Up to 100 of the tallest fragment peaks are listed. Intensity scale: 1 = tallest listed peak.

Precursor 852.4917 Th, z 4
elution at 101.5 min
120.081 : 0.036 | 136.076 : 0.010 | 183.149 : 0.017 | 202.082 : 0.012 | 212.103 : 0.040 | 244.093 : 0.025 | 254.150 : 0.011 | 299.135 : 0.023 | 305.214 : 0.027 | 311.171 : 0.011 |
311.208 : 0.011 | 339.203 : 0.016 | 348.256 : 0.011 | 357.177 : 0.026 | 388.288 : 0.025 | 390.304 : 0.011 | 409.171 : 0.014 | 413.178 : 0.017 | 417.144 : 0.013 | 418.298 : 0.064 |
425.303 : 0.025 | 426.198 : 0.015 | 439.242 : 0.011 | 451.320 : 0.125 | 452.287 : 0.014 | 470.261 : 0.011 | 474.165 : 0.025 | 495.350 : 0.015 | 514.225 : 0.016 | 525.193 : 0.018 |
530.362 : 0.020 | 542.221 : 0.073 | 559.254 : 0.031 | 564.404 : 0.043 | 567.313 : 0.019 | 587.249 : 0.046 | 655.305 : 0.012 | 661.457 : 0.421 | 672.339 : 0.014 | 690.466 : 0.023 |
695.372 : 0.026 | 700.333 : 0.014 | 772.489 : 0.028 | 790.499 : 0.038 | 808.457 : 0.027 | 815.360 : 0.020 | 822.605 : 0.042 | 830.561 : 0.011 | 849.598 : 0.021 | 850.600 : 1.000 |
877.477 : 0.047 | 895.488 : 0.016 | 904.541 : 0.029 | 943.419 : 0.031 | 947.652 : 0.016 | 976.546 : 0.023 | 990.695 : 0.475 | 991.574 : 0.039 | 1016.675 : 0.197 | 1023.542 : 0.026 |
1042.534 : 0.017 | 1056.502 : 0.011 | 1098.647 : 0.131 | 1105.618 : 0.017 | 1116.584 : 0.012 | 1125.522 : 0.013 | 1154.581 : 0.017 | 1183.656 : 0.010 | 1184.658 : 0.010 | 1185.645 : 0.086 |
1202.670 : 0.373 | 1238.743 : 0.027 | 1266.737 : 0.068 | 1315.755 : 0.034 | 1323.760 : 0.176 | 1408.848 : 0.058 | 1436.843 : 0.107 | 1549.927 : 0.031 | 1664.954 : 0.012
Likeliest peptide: (+304.21)-LK(+304.21)PC(+47.98)PAGIIDQLSVIPNSNEPLK(+304.21)
ID confidence: probable, 90%
Also possible: none found
Calculated monoisotopic mass: 3405.9363 Da | Matched intensity: 72% | Protein match: WD repeat-containing protein 7 (Wdr7, Q9ERH3) | Residues: 386-408 | Organism: Rattus norvegicus | Observed mass: 3405.938 Da | Order not shown by the fragments: P5-A6, Q11-V14
Annotated peaks: {"850.600": "b2", "661.457": "y3", "1202.670": "y8", "1323.760": "b7", "1098.647": "b4", "451.320": "y1", "1436.843": "b8", "1185.645": "y8-NH3", "542.221": "internal-PNSNE", "1266.737": "b6", "418.298": "b1", "1408.848": "a8", "587.249": "internal-PC(+47.98)PAGI", "564.404": "y2", "822.605": "a2", "212.103": "internal-PN", "991.574": "y6", "790.499": "y4", "1315.755": "y9", "1549.927": "b9", "904.541": "y5", "772.489": "y4-H2O", "305.214": "tag ion", "1238.743": "a6", "357.177": "internal-IDQ", "244.093": "internal-DQ", "474.165": "internal-PC(+47.98)PAG", "299.135": "internal-PNS", "530.362": "internal-K(+304.21)P", "567.313": "internal-PAGIID", "1105.618": "y7", "413.178": "internal-PNSN", "947.652": "b3", "339.203": "internal-PAGI", "452.287": "internal-PAGII", "417.144": "internal-PC(+47.98)PA", "202.082": "internal-NS", "1664.954": "b10", "390.304": "a1", "470.261": "internal-IIDQ", "1184.658": "y8-H2O"}

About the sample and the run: The specimen is from Rattus norvegicus. Recorded for this sample: material: hippocampus; time: aged (70 weeks old at start); tmt mix: ethanol gavage and water gavage rats; fraction: 14. Protease used: trypsin. Data acquired on Q Exactive HF.